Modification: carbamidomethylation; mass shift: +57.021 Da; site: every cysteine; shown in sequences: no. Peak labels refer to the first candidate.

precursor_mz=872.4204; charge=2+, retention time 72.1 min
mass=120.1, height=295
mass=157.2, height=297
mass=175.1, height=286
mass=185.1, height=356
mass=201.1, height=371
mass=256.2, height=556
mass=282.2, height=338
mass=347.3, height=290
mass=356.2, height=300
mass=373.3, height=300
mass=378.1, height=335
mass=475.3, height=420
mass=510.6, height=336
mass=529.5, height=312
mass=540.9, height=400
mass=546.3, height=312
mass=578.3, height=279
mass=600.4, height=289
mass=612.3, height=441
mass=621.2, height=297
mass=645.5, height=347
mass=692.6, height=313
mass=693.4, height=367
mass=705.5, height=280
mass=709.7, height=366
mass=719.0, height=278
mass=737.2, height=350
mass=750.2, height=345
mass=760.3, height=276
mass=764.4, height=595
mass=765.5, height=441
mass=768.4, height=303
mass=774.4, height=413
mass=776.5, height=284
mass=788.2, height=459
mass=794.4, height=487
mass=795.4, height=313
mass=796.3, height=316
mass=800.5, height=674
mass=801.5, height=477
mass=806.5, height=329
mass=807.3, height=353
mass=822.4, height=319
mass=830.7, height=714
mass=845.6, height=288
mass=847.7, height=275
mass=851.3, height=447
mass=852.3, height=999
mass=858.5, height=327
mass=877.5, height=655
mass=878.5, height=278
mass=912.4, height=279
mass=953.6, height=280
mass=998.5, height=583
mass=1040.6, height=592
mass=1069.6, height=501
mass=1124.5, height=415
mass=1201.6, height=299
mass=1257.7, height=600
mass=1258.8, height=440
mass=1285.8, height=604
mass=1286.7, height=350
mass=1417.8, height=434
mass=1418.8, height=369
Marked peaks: 120.1 imm. F; 157.2 a2 or y1-H2O; 175.1 y1; 185.1 b2; 256.2 b3; 475.3 y5; 546.3 y6; 693.4 y7; 764.4 y8; 877.5 y9; 878.5 y9 13C; 1040.6 y10; 1257.7 y12; 1258.8 y12 13C; 1417.8 y13; 1418.8 y13 13C
Possible peptides:
1) IAAACGCYLAFAAAASR	0.99
PTMs: only the fixed ones
Elemental formula: C75H118N22O22S2
Error: +1.7 ppm
Protein's organism: Toxoplasma gondii
Neutral mass: 1742.826 Da

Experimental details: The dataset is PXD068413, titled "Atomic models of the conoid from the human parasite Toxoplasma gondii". Taxon: Toxoplasma gondii. Protein cleavage by trypsin. The instrument was Orbitrap Eclipse. Expect fragment mass errors of up to 0.5 m/z.